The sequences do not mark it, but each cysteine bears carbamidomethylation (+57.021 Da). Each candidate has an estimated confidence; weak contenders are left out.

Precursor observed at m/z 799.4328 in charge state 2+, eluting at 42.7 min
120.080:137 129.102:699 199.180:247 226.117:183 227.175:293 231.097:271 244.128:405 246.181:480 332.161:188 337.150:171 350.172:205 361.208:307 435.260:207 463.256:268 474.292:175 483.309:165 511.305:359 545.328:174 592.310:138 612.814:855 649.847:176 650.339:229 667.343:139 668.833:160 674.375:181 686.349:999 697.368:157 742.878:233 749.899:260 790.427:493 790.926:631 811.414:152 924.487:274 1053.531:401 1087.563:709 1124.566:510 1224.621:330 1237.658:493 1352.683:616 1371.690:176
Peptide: LLFHGENIEALDKV (prob. 99%)
Chemical formula: C73H116N18O22; Monoisotopic mass: 1596.8512 Da; Intensity explained: 73%; Cleavages seen: 10 of 13; Measured neutral mass: 1596.851 Da; Order taken from the database: G5-E6, K13-V14
Explained peaks: 120.080 (immonium F), 199.180 (a2), 227.175 (b2), 244.128 (internal DK), 246.181 (y2), 361.208 (y3), 474.292 (y4), 483.309 (a4), 511.305 (b4), 545.328 (y5), 612.814 (y11++), 674.375 (y6), 686.349 (y12++), 697.368 (b6), 790.427 (precursor-H2O++), 790.926 (precursor-NH3++), 811.414 (b7), 924.487 (b8), 1053.531 (b9), 1087.563 (y10), 1124.566 (b10), 1224.621 (y11), 1237.658 (b11), 1352.683 (b12), 1371.690 (y12)

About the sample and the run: The technique used to fragment the peptides was HCD. Material: synthetic peptides.